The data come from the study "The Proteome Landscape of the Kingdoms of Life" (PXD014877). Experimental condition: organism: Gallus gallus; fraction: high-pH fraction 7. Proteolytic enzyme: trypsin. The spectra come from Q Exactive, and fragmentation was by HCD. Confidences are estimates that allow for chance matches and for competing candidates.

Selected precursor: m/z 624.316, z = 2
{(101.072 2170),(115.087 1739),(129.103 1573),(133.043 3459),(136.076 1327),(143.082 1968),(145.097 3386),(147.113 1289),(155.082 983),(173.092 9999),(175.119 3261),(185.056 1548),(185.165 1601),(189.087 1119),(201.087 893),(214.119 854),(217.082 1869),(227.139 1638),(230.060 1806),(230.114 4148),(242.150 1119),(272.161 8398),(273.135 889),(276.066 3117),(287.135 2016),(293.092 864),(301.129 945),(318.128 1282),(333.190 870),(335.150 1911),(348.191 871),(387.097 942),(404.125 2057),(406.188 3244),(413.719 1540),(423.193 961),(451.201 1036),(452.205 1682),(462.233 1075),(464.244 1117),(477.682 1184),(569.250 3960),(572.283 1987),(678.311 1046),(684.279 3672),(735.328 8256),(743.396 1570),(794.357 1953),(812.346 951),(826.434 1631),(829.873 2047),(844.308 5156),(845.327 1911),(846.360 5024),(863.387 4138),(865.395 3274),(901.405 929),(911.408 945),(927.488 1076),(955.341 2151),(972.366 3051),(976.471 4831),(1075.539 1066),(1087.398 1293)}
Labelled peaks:
| m/z | ion |
|---|---|
| 101.07 | Q immonium |
| 129.10 | y1-H2O+ |
| 145.10 | a2+ |
| 147.11 | y1+ |
| 155.08 | b2-H2O+ |
| 173.09 | b2+ |
| 272.16 | b3+ |
| 348.19 | y3+ |
| 423.19 | y8-H2O++ |
| 462.23 | y4+ |
| 678.31 | y6+ |
| 735.33 | y7+ |
| 846.36 | y8-NH3+ |
| 863.39 | y8+ |
| 976.47 | y9+ |
| 1075.54 | y10+ |
Proposed peptide: TAVIQGSENNSK (confidence 99%)
Formula: C50H86N16O21 | Matched intensity: 38% | Cleavages seen: 8 of 11 | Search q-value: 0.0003 | Source protein: ATP binding cassette subfamily D member 2 (ABCD2, A0A1D5PHR1) | Organism: Gallus gallus | Measured neutral mass: 1246.617 Da | Order not shown by the fragments: T1-A2, S7-E8, N10-S11
Likely co-fragmented peptide: C[Carbamidomethyl]DQC[Carbamidomethyl]DYAC[Carbamidomethyl]R [z=2] - y1+ 175.12, b2+ 276.07, y2+ 335.15, b3+ 404.13, y3+ 406.19, y4+ 569.25, y5+ 684.28, y6+ 844.31, y7+ 972.37, y8+ 1087.40